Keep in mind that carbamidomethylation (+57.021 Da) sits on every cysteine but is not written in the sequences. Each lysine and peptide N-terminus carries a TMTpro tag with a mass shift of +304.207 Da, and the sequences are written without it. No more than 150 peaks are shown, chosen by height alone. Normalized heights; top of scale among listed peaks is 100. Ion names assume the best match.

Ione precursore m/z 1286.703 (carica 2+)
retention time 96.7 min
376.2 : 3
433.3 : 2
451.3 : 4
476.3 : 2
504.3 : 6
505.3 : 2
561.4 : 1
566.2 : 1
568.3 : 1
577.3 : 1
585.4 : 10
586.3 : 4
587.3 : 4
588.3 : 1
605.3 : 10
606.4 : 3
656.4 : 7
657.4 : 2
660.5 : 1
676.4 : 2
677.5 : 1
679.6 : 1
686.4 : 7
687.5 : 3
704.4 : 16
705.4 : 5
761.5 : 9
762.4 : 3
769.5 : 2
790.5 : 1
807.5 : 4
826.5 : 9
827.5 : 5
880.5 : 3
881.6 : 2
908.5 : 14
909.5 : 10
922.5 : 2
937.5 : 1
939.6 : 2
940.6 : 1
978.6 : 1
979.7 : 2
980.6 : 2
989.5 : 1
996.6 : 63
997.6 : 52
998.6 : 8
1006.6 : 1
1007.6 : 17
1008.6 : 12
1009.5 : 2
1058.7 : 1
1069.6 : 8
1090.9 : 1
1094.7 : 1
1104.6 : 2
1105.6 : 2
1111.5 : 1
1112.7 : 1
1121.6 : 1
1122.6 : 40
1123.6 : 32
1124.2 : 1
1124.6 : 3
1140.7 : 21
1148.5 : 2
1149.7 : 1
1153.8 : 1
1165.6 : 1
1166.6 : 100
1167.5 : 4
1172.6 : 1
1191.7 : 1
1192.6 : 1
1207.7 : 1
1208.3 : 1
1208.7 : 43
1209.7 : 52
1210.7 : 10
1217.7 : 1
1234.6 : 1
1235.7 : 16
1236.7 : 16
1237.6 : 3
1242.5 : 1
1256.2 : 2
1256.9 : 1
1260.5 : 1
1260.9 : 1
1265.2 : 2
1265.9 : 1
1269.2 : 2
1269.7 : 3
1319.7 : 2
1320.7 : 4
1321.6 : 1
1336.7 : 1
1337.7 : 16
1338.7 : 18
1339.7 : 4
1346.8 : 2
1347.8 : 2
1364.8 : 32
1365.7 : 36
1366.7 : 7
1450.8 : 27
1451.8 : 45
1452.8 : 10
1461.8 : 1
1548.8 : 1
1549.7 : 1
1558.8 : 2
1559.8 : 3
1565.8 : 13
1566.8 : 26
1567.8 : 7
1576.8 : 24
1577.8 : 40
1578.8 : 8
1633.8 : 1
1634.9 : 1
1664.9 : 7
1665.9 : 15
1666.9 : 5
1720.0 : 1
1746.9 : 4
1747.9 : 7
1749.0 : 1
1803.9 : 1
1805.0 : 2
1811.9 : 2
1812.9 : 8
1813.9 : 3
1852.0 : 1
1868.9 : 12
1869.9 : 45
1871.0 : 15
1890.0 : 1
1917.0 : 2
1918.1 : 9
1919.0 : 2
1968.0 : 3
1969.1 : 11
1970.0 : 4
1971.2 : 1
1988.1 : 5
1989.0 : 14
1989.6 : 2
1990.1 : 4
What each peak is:
b1	376.2
b2	433.3
a3	476.3
b3	504.3
b3 isotope	505.3
y5	585.4
y5 isotope	586.3
b4	605.3
b4 isotope	606.4
y6	656.4
y6 isotope	657.4
b5-18	686.4
b5-18 isotope	687.5
b5	704.4
b5 isotope	705.4
b6	761.5
b6 isotope	762.4
y7	769.5
y8	826.5
y8 isotope	827.5
a7	880.5
b7	908.5
b7 isotope	909.5
y10	996.6
b8	1007.6
b8 isotope	1008.6
b9-18	1104.6
b9-18 isotope	1105.6
b9	1122.6
b9 isotope	1123.6
y12	1208.7
b10	1235.7
y13-17	1320.7
y13-17 isotope	1321.6
y13	1337.7
b11-18	1346.8
b11-18 isotope	1347.8
b11	1364.8
y14	1450.8
b13-17	1559.8
y15	1565.8
b13	1576.8
y16	1664.9
b15	1746.9
y17	1811.9
y18	1868.9
b17	1917.0
y19	1968.0
b18	1988.1
Candidate: AGATVGFVDIEPDGLGLAPEALR [0.99]
Share of listed intensity explained: 42%
Cleavages seen: 16 of 22
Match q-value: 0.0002
Protein: Aminotransferase, DegT family (KY5_6967c, A0A291QKK9)
Taxon: Streptomyces formicae
Precursor neutral mass: 2571.391 Da

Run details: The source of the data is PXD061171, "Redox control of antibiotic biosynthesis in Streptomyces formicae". Organism of origin: Streptomyces formicae. Conditions of this sample: material: whole-cell biomass; medium: SFM agar; time: 5 days growth. Peptides were generated by digestion with trypsin. MS instrument: Orbitrap Eclipse | fragmentation: CID. Fragment m/z values are accurate only to about 0.5.